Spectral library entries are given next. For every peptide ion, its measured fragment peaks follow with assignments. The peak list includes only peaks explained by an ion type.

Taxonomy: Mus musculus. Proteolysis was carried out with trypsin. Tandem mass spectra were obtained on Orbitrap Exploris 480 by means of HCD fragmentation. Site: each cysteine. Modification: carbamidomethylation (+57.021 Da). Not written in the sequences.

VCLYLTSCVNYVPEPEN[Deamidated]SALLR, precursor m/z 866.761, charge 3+
136.076: 29% [immonium Y]
175.119: 4% [y1]
199.108: 10% [int. PE-28]
227.104: 13% [int. PE]
260.108: 12% [b2]
373.192: 6% [b3]
450.743: 15% [y8^2]
536.252: 7% [b4]
550.266: 4% [int. CLYL]
559.353: 15% [y5]
563.794: 12% [y10^2]
649.337: 8% [b5]
674.380: 7% [y6]
900.489: 34% [y8]
1096.515: 5% [b9]
1126.576: 100% [y10]
1210.549: 8% [b10]
1225.624: 6% [y11]
1373.637: 8% [b11]
Estimated confidence: 0.99

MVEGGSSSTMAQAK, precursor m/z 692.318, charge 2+
129.103: 5% [y1-18]
147.113: 6% [y1]
201.124: 4% [y2-17]
203.121: 100% [a2]
218.149: 8% [y2]
229.118: 6% [int. VE]
231.116: 41% [b2]
244.094: 2% [int. EGG]
286.140: 2% [int. VEG]
328.197: 2% [y3-18]
329.182: 2% [y3-17]
346.207: 5% [y3]
360.159: 9% [b3]
417.244: 10% [y4]
548.287: 8% [y5]
626.793: 2% [y13^2]
649.334: 11% [y6]
683.311: 5% [p-18^2]
736.367: 17% [y7]
805.382: 2% [y8-18]
823.397: 16% [y8]
910.431: 12% [y9]
967.450: 16% [y10]
1006.463: 3% [y11-18]
1024.474: 50% [y11]
1135.508: 12% [y12-18]
1153.516: 65% [y12]
1252.585: 5% [y13]
Estimated confidence: 0.99

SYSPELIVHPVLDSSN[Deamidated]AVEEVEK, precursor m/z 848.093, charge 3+
110.072: 9% [immonium H]
136.076: 17% [immonium Y]
147.112: 5% [y1]
185.092: 5% [int. SP]
199.108: 5% [int. PE-28]
223.108: 100% [a2]
227.103: 11% [int. PE]
237.137: 5% [int. VH]
251.103: 46% [b2]
276.154: 5% [y2]
296.125: 8% [int. SPE-18]
314.134: 6% [int. SPE]
338.136: 20% [b3]
340.188: 8% [int. PEL]
375.225: 6% [y3]
427.221: 6% [int. SPEL]
453.268: 5% [int. PELI]
504.275: 6% [y4]
552.339: 6% [int. PELIV]
633.313: 10% [y5]
689.397: 17% [int. PELIVH]
732.380: 11% [y6]
735.718: 22% [y20^3]
758.877: 13% [y14^2]
759.378: 17% [y14^2 iso1]
764.726: 8% [y21^3]
803.416: 11% [y7]
827.405: 11% [y15^2]
876.946: 5% [y16^2]
918.435: 15% [y8]
933.487: 14% [y17^2]
981.508: 5% [y18-17^2]
990.015: 22% [y18^2]
1005.471: 7% [y9]
1054.547: 14% [y19^2]
1092.506: 14% [y10]
1103.078: 43% [y20^2]
1146.595: 31% [y21^2]
1207.533: 10% [y11]
1320.623: 11% [y12]
1516.735: 34% [y14]
Estimated confidence: 0.99